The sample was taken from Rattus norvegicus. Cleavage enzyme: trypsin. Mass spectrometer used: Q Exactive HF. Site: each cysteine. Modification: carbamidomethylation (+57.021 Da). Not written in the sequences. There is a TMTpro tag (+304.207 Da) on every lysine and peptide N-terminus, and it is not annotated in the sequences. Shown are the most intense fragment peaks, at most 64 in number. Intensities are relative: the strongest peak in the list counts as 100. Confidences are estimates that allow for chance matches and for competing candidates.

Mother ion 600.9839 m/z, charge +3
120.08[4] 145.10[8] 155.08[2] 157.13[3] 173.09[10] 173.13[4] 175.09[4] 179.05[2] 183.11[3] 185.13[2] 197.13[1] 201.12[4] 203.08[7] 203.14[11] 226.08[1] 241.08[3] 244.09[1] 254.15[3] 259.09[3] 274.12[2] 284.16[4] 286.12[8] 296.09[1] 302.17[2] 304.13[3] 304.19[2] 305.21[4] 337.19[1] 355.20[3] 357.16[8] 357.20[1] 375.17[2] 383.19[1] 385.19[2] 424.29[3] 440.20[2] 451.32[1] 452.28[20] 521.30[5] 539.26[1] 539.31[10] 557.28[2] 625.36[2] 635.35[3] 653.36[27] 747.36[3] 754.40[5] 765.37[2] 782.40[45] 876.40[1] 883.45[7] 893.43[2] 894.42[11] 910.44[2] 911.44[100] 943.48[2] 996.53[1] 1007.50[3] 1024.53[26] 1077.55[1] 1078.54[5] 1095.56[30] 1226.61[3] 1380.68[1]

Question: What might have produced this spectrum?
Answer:
- FSNEEIAMATVTAL (almost certain, 99%)

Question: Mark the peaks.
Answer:
- imm(F), 120.08
- int. AT-CO, 145.10
- int. AT-H2O, 155.08
- int. AT, 173.09
- int. TV-CO, 173.13
- int. AM-CO, 175.09
- int. TV-H2O, 183.11
- y_2-H2O, 185.13
- int. TV, 201.12
- int. AM, 203.08
- y_2, 203.14
- int. NE-H2O, 226.08
- int. EE-H2O, 241.08
- int. NE, 244.09
- int. EE, 259.09
- int. AMA, 274.12
- int. TVT-H2O, 284.16
- int. MAT-H2O, 286.12
- int. TVT, 302.17
- int. MAT, 304.13
- y_3, 304.19
- whole tag, 305.21
- int. AMAT, 375.17
- a_1, 424.29
- b_1, 452.28
- b_2-H2O, 521.30
- b_2, 539.31
- a_3, 625.36
- b_3-H2O, 635.35
- b_3, 653.36
- a_4, 754.40
- b_4-NH3, 765.37
- b_4, 782.40
- a_5, 883.45
- b_5-H2O, 893.43
- b_5-NH3, 894.42
- b_5, 911.44
- a_6, 996.53
- b_6-NH3, 1007.50
- b_6, 1024.53
- b_7-H2O, 1077.55
- b_7-NH3, 1078.54
- b_7, 1095.56
- b_8, 1226.61
- b_10-H2O, 1380.68

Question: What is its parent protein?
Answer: Fructose-bisphosphate aldolase A (Aldoa, P05065), residues 244 to 257 (shared; other genes: 1).